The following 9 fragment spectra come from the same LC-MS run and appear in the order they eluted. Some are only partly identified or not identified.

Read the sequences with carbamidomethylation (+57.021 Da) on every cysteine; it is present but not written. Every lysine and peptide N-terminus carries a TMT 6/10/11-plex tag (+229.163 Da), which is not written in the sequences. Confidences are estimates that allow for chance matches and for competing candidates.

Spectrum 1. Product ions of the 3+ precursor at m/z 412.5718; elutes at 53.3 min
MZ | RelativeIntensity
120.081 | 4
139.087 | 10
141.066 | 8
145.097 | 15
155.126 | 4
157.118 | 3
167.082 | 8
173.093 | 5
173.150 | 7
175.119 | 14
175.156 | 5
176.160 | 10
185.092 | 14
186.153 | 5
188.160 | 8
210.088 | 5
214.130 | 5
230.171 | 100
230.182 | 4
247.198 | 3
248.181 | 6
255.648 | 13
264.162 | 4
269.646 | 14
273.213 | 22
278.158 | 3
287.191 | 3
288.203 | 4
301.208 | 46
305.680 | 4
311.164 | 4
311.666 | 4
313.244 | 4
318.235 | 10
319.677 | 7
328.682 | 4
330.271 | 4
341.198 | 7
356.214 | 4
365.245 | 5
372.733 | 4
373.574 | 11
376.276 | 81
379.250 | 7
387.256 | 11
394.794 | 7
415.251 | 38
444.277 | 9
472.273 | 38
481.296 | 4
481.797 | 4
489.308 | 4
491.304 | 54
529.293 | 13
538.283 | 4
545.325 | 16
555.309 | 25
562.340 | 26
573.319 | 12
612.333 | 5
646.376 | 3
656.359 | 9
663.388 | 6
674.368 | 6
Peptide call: ANGTTADK (99%)
Share of listed intensity explained: 65%
Annotation:
* 376.276 = y_1
* 491.304 = y_2
* 562.340 = y_3
* 663.388 = y_4
* 301.208 = b_1
* 415.251 = b_2
* 472.273 = b_3
* 573.319 = b_4
* 674.368 = b_5
* 555.309 = b_4-18
* 656.359 = b_5-18
* 273.213 = a_1
* 387.256 = a_2
* 444.277 = a_3
* 545.325 = a_4
* 646.376 = a_5
* 145.097 = internal-TA-28
* 173.093 = internal-TA
* 230.171 = tag ion

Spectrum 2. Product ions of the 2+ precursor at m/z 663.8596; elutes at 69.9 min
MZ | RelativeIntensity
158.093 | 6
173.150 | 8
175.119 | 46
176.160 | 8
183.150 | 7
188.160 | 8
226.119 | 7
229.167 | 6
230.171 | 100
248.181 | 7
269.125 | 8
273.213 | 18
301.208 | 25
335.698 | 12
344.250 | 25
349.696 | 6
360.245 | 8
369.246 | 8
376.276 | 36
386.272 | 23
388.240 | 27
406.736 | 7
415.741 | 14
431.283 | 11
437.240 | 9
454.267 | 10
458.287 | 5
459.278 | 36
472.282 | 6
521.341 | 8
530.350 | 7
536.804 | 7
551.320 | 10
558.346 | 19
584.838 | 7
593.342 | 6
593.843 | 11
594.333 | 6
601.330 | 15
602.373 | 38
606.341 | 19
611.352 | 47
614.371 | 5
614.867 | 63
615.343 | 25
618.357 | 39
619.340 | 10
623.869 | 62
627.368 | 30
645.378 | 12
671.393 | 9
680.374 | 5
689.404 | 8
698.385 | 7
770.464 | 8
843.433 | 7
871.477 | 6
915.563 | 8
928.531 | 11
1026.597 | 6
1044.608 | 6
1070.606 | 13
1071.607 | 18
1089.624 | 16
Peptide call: ASAVS[Phospho]PEK (99%)
Share of listed intensity explained: 42%
Annotation:
* 376.276 = y_1
* 602.373 = y_3
* 301.208 = b_1
* 388.240 = b_2
* 459.278 = b_3
* 558.346 = b_4
* 671.393 = y_4-98
* 770.464 = y_5-98
* 928.531 = y_7-98
* 627.368 = b_5-98
* 273.213 = a_1
* 360.245 = a_2
* 431.283 = a_3
* 530.350 = a_4
* 614.867 = prec-98^2
* 230.171 = tag ion

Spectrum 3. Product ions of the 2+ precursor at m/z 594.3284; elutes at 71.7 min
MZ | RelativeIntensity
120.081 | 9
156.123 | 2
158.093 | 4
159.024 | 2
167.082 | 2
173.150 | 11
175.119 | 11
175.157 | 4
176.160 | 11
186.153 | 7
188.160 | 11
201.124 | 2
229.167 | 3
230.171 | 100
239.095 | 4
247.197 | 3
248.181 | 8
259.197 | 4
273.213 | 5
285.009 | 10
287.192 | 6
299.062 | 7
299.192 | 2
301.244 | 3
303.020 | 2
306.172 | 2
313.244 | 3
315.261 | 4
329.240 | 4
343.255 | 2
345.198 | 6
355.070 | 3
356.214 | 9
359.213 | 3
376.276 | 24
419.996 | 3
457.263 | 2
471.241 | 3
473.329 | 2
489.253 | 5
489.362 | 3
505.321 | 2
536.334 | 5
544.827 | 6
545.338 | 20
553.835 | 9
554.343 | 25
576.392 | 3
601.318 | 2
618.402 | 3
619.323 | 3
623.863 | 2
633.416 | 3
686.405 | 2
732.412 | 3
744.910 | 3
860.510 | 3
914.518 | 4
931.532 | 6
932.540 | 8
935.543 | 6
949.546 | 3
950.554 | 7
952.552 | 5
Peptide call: GS[Phospho]TGSLK (85%); alternatively GST[Phospho]GSLK (10%)
The doubt is over which residue is modified.
Share of listed intensity explained: 40%
Annotation (first sequence):
* 376.276 = y_1
* 489.362 = y_2
* 576.392 = y_3
* 633.416 = y_4
* 287.192 = b_1
* 356.214 = b_2-98
* 457.263 = b_3-98
* 601.318 = b_5-98
* 259.197 = a_1
* 545.338 = prec-98^2
* 230.171 = tag ion

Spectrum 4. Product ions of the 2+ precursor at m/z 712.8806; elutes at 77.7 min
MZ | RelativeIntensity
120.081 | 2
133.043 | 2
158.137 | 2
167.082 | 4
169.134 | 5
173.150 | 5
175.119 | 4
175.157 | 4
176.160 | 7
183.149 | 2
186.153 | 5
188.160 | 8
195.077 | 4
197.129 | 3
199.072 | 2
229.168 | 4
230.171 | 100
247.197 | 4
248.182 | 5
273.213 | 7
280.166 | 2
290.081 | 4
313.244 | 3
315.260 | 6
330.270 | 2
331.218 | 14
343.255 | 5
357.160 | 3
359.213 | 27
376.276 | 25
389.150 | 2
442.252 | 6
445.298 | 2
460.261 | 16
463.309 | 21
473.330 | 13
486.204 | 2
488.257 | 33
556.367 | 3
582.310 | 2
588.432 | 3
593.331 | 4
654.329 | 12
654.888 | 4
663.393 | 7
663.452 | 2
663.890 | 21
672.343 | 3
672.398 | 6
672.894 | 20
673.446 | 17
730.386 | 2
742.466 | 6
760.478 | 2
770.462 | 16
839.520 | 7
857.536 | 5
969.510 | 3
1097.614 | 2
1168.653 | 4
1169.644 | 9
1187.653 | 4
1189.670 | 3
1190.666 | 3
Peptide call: EEPS[Phospho]PISK (99%)
Share of listed intensity explained: 56%
Annotation:
* 376.276 = y_1
* 463.309 = y_2
* 673.446 = y_4
* 359.213 = b_1
* 488.257 = b_2
* 445.298 = y_2-18
* 742.466 = y_5-98
* 839.520 = y_6-98
* 654.329 = b_4-98
* 331.218 = a_1
* 460.261 = a_2
* 663.890 = prec-98^2
* 230.171 = tag ion

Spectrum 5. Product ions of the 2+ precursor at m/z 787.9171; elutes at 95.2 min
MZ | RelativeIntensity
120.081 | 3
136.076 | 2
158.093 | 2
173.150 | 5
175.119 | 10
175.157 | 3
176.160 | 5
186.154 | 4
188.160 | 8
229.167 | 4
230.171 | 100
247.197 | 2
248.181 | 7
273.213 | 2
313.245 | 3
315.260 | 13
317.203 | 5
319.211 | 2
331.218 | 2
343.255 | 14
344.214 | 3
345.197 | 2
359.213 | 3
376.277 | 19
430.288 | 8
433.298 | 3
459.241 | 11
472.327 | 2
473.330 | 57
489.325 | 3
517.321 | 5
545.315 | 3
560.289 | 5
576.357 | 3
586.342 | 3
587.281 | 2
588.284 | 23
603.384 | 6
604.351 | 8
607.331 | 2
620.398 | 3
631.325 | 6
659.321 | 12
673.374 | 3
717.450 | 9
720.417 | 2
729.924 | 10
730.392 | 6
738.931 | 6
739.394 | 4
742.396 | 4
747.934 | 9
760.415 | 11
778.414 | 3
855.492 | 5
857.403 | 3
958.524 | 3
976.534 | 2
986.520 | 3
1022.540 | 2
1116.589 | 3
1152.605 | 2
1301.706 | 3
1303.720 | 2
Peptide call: ISSSSS[Phospho]PFPK (75%); alternatively ISSSS[Phospho]SPFPK (25%)
The doubt is over which residue is modified.
Annotation (first sequence):
* 376.277 = y_1
* 473.330 = y_2
* 620.398 = y_3
* 717.450 = y_4
* 343.255 = b_1
* 430.288 = b_2
* 517.321 = b_3
* 604.351 = b_4
* 586.342 = b_4-18
* 673.374 = b_5-18
* 315.260 = a_1
* 489.325 = a_3
* 576.357 = a_4
* 738.931 = prec-98^2
* 120.081 = F immonium
* 230.171 = tag ion

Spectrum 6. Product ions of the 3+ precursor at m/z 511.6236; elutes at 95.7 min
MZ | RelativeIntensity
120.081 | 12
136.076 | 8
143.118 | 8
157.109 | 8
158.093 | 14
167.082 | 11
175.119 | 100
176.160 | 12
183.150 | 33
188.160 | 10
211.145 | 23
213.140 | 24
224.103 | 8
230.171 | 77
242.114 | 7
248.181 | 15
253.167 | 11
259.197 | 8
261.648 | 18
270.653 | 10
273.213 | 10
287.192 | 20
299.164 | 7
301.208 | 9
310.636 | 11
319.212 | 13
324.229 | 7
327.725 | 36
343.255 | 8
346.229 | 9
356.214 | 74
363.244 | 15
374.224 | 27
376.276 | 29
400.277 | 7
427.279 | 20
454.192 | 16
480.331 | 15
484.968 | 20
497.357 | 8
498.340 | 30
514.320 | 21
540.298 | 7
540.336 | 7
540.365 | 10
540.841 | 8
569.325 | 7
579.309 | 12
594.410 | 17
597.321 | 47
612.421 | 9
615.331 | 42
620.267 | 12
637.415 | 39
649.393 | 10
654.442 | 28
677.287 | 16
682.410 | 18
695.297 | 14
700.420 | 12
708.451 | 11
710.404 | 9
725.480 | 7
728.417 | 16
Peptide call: GS[Phospho]PSGLAPILRR (99%)
Share of listed intensity explained: 63%
Annotation:
* 175.119 = y_1
* 654.442 = y_5
* 327.725 = y_5^2
* 725.480 = y_6
* 363.244 = y_6^2
* 540.336 = y_10^2
* 287.192 = b_1
* 454.192 = b_2
* 695.297 = b_5
* 157.109 = y_1-18
* 158.093 = y_1-17
* 427.279 = y_3-17
* 540.365 = y_4-17
* 637.415 = y_5-17
* 319.212 = y_5-17^2
* 708.451 = y_6-17
* 615.331 = y_11-17^2
* 356.214 = b_2-98
* 540.298 = b_4-98
* 620.267 = b_4-18
* 597.321 = b_5-98
* 677.287 = b_5-18
* 710.404 = b_6-98
* 259.197 = a_1
* 183.150 = internal-PI-28
* 211.145 = internal-PI
* 224.103 = internal-PSG-18
* 242.114 = internal-PSG
* 324.229 = internal-PIL
* 480.331 = internal-PILR
* 230.171 = tag ion
* 540.841 = y_10^2 isotope

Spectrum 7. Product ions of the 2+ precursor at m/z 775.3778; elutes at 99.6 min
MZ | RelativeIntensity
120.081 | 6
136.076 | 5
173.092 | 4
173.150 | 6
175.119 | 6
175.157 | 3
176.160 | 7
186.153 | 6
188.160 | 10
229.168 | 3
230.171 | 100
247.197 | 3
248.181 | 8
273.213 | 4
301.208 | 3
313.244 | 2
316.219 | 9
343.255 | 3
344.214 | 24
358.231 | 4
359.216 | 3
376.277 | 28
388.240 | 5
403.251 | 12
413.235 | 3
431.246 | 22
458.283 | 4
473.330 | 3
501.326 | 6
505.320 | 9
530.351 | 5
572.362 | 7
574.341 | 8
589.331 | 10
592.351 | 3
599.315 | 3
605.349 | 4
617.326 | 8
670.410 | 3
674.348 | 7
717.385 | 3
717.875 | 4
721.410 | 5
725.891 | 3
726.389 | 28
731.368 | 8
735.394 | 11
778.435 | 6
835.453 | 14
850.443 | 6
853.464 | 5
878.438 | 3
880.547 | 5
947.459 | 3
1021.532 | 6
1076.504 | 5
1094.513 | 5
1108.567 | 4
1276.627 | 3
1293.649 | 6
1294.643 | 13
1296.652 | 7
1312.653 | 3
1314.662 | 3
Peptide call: NSWGGFS[Phospho]EK (99%)
Share of listed intensity explained: 64%
Annotation:
* 376.277 = y_1
* 505.320 = y_2
* 344.214 = b_1
* 431.246 = b_2
* 617.326 = b_3
* 674.348 = b_4
* 731.368 = b_5
* 878.438 = b_6
* 574.341 = y_3-98
* 721.410 = y_4-98
* 778.435 = y_5-98
* 835.453 = y_6-98
* 1021.532 = y_7-98
* 1108.567 = y_8-98
* 413.235 = b_2-18
* 599.315 = b_3-18
* 947.459 = b_7-98
* 1076.504 = b_8-98
* 316.219 = a_1
* 403.251 = a_2
* 589.331 = a_3
* 850.443 = a_6
* 726.389 = prec-98^2
* 120.081 = F immonium
* 230.171 = tag ion

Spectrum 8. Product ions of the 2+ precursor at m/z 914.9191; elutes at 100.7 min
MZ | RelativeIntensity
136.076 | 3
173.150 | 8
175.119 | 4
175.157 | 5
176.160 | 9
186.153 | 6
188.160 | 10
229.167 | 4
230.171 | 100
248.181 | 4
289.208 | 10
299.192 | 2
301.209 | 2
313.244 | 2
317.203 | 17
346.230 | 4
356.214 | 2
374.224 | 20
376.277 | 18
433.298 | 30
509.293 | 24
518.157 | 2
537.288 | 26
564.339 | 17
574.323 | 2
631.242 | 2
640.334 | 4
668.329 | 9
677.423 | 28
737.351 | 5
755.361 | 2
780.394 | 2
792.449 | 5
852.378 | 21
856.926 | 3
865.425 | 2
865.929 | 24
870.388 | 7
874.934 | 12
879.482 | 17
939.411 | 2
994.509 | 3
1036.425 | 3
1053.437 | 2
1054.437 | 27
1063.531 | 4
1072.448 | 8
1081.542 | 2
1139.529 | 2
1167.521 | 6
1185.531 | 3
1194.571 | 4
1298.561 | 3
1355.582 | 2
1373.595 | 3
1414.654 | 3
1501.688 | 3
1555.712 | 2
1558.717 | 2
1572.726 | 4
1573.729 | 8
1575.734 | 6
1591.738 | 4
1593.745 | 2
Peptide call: SGYMS[Phospho]DSDLMGK (85%); alternatively SGYMSDS[Phospho]DLMGK (15%)
The doubt is over which residue is modified.
Share of listed intensity explained: 75%
Annotation (first sequence):
* 376.277 = y_1
* 433.298 = y_2
* 564.339 = y_3
* 677.423 = y_4
* 792.449 = y_5
* 879.482 = y_6
* 994.509 = y_7
* 317.203 = b_1
* 374.224 = b_2
* 537.288 = b_3
* 668.329 = b_4
* 1063.531 = y_8-98
* 1194.571 = y_9-98
* 1414.654 = y_11-98
* 356.214 = b_2-18
* 737.351 = b_5-98
* 852.378 = b_6-98
* 939.411 = b_7-98
* 1054.437 = b_8-98
* 1167.521 = b_9-98
* 1298.561 = b_10-98
* 1355.582 = b_11-98
* 289.208 = a_1
* 346.230 = a_2
* 509.293 = a_3
* 640.334 = a_4
* 865.929 = prec-98^2
* 136.076 = Y immonium
* 230.171 = tag ion

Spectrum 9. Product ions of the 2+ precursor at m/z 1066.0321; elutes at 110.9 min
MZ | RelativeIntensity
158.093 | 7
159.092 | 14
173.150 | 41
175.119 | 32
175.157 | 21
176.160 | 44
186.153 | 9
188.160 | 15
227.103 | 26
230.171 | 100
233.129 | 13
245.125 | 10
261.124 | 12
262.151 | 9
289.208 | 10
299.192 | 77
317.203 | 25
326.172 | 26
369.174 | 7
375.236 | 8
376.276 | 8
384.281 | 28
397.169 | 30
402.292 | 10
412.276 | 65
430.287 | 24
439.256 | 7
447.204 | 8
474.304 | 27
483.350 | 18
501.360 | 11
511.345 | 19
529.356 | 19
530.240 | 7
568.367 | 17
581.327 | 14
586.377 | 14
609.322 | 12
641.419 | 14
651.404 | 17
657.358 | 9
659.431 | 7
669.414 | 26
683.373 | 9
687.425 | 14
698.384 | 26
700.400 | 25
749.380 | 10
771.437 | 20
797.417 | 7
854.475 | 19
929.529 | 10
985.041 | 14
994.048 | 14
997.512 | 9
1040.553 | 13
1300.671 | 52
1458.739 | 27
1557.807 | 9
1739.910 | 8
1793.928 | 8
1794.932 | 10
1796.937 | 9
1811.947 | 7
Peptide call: S[Phospho]LVGTPYWM[Oxidation]APEVISR (90%); alternatively SLVGT[Phospho]PYWM[Oxidation]APEVISR (10%)
The doubt is over which residue is modified.
Share of listed intensity explained: 51%
Annotation (first sequence):
* 175.119 = y_1
* 262.151 = y_2
* 375.236 = y_3
* 474.304 = y_4
* 700.400 = y_6
* 771.437 = y_7
* 397.169 = b_1
* 609.322 = b_3
* 158.093 = y_1-17
* 245.125 = y_2-17
* 683.373 = y_6-17
* 854.475 = y_8-64
* 1040.553 = y_9-64
* 1300.671 = y_11-64
* 1458.739 = y_13-64
* 1557.807 = y_14-64
* 412.276 = b_2-98
* 511.345 = b_3-98
* 568.367 = b_4-98
* 669.414 = b_5-98
* 749.380 = b_5-18
* 929.529 = b_7-98
* 369.174 = a_1
* 581.327 = a_3
* 326.172 = internal-PEV
* 439.256 = internal-PEVI
* 447.204 = internal-PYW
* 159.092 = W immonium
* 230.171 = tag ion

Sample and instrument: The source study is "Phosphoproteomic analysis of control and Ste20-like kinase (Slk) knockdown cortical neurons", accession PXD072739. Sample species: Mus musculus. Neurons lysed in SDS buffer with phosphatase inhibitors, lyophilized, trypsin digested, TMT10plex labelled, pooled, phosphopeptide enriched, fractionated by hydrophilic ion chromatography, analysed by nano LC-MS/MS on a Q Exactive. Experimental condition: material: cultured cortical neurons; time: 14-15 days in vitro; medium: Basal Medium Eagle with B-27, FBS, glucose, L-glutamine; extract: phosphopeptide enrichment; mixed conditions: control vector (channels 126-128C) and Slk knockdown shRNA (channels 129N-131). The protease here was trypsin. The fragmentation method was HCD, and the measurements were made on Q Exactive.